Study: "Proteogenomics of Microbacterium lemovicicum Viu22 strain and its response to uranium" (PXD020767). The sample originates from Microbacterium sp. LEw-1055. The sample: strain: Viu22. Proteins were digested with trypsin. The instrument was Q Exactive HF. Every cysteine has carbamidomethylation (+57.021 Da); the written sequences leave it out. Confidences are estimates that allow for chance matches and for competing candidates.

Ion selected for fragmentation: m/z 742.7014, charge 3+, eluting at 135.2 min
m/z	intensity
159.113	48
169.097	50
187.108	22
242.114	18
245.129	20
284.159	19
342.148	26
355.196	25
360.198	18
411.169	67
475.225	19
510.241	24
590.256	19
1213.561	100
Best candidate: (pyro)-QMVSVATSLIPFLEHDDANR, 0.90
Modified residues: cyclisation to pyroglutamate on the N-terminus
Molecular formula: C97H152N26O32S
Calculated mass: 2225.0787 Da
Bonds covered: 5 of 19
Observed mass: 2225.082 Da
Order not fixed by the main ion series: Q1-V3, S4-I10, P11-H15, A18-R20
Annotated peaks:
159.113,int. VS-CO
169.097,int. VS-H2O
187.108,int. VS
245.129,int. PF
342.148,b3
360.198,y3
411.169,b4-H2O
475.225,y4
510.241,b5-H2O
590.256,y5
1213.561,y10